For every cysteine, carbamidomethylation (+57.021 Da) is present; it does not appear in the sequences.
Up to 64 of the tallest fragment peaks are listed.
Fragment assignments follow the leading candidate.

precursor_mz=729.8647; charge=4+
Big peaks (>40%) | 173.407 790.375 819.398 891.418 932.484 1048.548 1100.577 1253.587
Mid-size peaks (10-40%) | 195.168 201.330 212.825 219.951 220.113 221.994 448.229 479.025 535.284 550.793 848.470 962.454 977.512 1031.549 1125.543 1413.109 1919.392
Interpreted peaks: b10-18(2+) 550.793, y7 790.375, b7 819.398, y8 891.418, b8 932.484, y9 962.454, b9 1031.549, b10-18 1100.577, y12 1253.587
Likeliest peptide: FRGETLDLVSVFEAVGAYATGSIDDQR (prob. 90%)
Modifications: none
Chemical formula: C128H198N34O44
Bonds covered: 7 of 26
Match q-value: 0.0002
Observed mass: 2915.430 Da
Order taken from the database: F1-D7, S10-V15, G16-Y18, G21-R27

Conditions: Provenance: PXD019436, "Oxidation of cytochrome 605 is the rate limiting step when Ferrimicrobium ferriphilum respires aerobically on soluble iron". Material from Ferrimicrobium acidiphilum DSM 19497 was analysed. Experimental condition: strain: DSM 19497; material: cells. Protein digestion was performed with trypsin. Instrument: Orbitrap Fusion; fragmentation: HCD.